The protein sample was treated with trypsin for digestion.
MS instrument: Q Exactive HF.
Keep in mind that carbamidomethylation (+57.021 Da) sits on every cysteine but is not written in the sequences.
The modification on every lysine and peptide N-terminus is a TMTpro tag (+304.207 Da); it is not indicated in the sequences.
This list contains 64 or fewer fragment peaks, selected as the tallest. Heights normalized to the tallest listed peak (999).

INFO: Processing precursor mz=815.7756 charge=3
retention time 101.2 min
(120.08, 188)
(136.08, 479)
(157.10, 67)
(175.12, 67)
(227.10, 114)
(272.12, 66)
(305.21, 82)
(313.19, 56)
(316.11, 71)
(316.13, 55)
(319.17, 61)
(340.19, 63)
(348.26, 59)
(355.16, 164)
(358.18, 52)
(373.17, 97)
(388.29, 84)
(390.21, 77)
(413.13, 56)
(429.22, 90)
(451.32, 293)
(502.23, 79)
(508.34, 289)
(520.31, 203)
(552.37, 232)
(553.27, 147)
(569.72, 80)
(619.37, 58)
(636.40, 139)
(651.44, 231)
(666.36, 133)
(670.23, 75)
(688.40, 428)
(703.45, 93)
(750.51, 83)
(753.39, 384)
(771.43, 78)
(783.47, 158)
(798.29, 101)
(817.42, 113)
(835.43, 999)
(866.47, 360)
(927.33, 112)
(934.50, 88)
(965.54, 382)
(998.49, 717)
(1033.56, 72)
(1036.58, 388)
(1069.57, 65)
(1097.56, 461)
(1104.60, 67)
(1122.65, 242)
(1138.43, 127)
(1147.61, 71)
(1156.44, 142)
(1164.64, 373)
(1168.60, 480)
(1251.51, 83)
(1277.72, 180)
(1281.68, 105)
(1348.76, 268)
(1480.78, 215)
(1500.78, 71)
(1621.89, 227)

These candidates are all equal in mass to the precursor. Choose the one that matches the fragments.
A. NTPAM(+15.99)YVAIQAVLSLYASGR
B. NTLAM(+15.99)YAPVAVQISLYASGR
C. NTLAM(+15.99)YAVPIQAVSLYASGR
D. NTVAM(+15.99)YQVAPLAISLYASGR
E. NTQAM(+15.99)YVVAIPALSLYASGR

Candidate A. The b and y ion matches total 20 for A, 10 for B, 9 for C, 9 for D and 8 for E.

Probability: 99%
Peak identities: y1 +R at 175.12, y3 +SG at 319.17, y4 +A at 390.21, y5 +Y at 553.27, y6 +L at 666.36, y7 +S at 753.39, y8 +L at 866.47, y9 +V at 965.54, y10 +A at 1036.58, y11 +Q at 1164.64, y12 +I at 1277.72, y13 +A at 1348.76, b2 +NT at 520.31, b4 +PA at 688.40, b5 +M(+15.99) at 835.43, b6 +Y at 998.49, b7 +V at 1097.56, b8 +A at 1168.60, b9 +I at 1281.68, b11 +QA at 1480.78, y11-NH3 at 1147.61, b5-CH4SO at 771.43, b5-H2O at 817.42, b6-CH4SO at 934.50, b7-CH4SO at 1033.56, b8-CH4SO at 1104.60, a7 at 1069.57, AIQ internal at 313.19, PAM(+15.99) internal at 316.13, imm Y at 136.08, intact tag at 305.21